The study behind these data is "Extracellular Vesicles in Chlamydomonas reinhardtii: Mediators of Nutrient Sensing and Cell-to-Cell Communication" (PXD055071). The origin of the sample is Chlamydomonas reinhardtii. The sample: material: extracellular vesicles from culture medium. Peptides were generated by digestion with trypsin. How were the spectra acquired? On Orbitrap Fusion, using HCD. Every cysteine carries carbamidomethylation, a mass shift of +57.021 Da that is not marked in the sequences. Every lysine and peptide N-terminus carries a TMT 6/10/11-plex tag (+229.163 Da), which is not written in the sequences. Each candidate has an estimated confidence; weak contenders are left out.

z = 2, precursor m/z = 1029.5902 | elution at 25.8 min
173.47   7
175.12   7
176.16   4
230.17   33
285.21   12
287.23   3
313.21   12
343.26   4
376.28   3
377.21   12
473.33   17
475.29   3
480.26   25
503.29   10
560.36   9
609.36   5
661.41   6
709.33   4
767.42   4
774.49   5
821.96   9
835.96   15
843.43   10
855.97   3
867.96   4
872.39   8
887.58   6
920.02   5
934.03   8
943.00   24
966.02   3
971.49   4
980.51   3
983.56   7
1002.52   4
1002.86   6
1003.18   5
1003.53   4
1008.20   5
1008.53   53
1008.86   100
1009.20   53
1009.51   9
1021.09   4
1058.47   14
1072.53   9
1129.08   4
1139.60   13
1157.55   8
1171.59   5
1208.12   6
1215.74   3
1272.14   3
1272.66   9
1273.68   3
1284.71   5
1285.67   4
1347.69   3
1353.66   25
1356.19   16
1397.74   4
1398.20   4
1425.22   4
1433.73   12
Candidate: LCPQDQTVLLTSPK (very likely)
Cleavages seen: 11 of 13
From protein: Macrocin O-methyltransferase (CHLRE_09g417350v5, A0A2K3DG47)
Location: 38-51
Precursor neutral mass: 2057.166 Da
Stretches of unproven order: P3-D5
Interpreted peaks: 376.28 (y1), 473.33 (y2), 560.36 (y3), 661.41 (y4), 774.49 (y5), 887.58 (y6), 1215.74 (y9), 343.26 (b1), 503.29 (b2), 843.43 (b5), 971.49 (b6), 1072.53 (b7), 1171.59 (b8), 475.29 (a2), 1021.09 (precursor-17^2), 230.17 (intact tag)